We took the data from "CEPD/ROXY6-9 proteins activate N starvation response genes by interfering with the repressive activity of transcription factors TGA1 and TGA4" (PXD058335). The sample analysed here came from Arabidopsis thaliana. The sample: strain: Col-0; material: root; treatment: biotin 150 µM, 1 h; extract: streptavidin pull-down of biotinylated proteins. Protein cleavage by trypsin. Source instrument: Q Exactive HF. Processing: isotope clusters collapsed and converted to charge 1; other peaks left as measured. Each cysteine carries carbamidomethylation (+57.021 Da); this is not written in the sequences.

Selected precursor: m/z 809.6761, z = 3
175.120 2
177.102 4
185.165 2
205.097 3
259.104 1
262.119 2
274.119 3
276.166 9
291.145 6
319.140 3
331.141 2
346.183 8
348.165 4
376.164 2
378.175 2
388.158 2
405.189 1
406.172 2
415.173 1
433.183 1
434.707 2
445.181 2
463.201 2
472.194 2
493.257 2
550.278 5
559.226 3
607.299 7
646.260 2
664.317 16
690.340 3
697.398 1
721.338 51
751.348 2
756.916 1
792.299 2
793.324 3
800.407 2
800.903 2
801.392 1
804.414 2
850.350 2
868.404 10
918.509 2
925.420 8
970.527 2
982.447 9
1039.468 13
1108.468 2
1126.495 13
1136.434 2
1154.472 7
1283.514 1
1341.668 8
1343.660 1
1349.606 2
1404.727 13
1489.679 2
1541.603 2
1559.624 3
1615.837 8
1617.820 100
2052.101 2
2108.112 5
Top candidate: GGGFGGGSSFGGGS(fo)GFSGGGFGGGGFGGGR
Certainty: 85%
Calculated monoisotopic mass: 2426.0060 Da | Protein match: Keratin, type II cytoskeletal 2 epidermal (KRT2, P35908) | Taxon: Homo sapiens | Residues the ladder does not order: G1-F4, G7-G15
Marked peaks:
721.338  y9
664.317  y8
1126.495  y14
1039.468  y13
868.404  y10
982.447  y12
925.420  y11
346.183  y4
607.299  y7
1154.472  b15
291.145  a4
550.278  y6
177.102  int(GF-28)
348.165  a5
559.226  b8-18
1559.624  b20
205.097  int(GF)
319.140  b4
793.324  b10-18
175.120  y1
1541.603  b20-18
850.350  b11-18
493.257  y5
376.164  b5
434.707  y10^2
262.119  int(GGF)
1136.434  b15-18
646.260  b9-18
472.194  b7-18
405.189  a6
1283.514  b16-18
433.183  b6
259.104  int(GGGS)
415.173  b6-18